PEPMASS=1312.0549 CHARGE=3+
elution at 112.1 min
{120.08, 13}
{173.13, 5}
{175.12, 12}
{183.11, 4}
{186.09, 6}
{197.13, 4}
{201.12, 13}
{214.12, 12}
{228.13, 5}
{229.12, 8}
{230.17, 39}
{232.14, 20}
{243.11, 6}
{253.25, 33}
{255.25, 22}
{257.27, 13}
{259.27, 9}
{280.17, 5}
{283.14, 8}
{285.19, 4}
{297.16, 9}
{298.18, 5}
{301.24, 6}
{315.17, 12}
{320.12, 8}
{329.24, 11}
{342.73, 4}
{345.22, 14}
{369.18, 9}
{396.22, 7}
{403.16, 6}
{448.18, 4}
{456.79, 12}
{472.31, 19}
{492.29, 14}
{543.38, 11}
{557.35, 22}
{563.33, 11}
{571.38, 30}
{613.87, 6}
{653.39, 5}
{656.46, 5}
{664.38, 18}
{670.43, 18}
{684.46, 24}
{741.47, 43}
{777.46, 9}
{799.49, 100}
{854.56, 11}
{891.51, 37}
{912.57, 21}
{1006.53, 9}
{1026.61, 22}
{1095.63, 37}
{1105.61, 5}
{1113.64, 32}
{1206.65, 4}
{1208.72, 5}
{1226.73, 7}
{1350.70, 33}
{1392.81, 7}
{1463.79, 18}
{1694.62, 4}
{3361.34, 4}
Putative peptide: K(tmt)NVLDINSLTTVGGVIGQGFDILGSTVDNLTAFLGR, probability 0.95
Formula: C172[13C]4H290N45[15N]O55
Calculated mass: 3933.1414 Da
Precursor mass error: +0.4 ppm
Intensity explained: 72%
Bond coverage: 21 of 35
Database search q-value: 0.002
Neutral mass: 3933.143 Da
Stretches of unproven order: K1-N2, T10-I22, G24-S25
Ion assignments: 799.49 (b5); 230.17 (cleaved tag); 891.51 (y8); 1095.63 (b8-H2O); 1350.70 (y13); 1113.64 (b8); 571.38 (b3); 684.46 (b4); 1026.61 (b7); 912.57 (b6); 232.14 (y2); 472.31 (b2); 1463.79 (y14); 664.38 (y6); 492.29 (y4); 345.22 (y3); 201.12 (int(SL)); 120.08 (immonium F); 456.79 (b6^2); 315.17 (int(INS)); 175.12 (y1); 214.12 (int(NV)); 563.33 (y5); 543.38 (a3); 777.46 (y7); 1006.53 (y9); 297.16 (int(INS-H2O)); 320.12 (int(GFD)); 229.12 (int(LD)); 1226.73 (b9); 613.87 (b9^2); 186.09 (int(GQ)); 243.11 (int(GQG)); 1208.72 (b9-H2O); 173.13 (int(SL-CO)); 1105.61 (y10); 228.13 (int(IN)); 656.46 (a4); 342.73 (b4^2); 448.18 (int(QGFD)); 1206.65 (y11); 183.11 (int(SL-H2O))

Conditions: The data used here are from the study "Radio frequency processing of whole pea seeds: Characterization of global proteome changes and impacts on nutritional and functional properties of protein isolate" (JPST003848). Source organism: Lathyrus oleraceus subsp. oleraceus. Conditions of this sample: material: seed protein isolate. Protease: trypsin. The measurements were made on Q Exactive.